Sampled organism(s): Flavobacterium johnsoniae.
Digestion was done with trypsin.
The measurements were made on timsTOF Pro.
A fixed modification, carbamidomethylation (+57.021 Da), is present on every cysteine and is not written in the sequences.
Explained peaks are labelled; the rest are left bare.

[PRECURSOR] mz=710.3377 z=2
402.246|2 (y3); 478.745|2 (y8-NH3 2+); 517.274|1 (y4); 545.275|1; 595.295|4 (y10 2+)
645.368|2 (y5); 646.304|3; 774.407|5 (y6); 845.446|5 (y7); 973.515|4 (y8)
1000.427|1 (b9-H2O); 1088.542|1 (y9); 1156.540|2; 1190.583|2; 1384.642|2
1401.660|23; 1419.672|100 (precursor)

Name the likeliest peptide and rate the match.
ETTDQAEKDNIR [0.99]

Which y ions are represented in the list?
y3, y4, y5, y6, y7, y8, y9 and y10.

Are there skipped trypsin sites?
1 left uncut: after K8.

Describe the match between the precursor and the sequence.
The error is -2.0 ppm, given a calculated m/z of 710.3392.

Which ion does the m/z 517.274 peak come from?
m/z 517.274 is due to y4, that is, the last 4 residues (DNIR), charge 1+.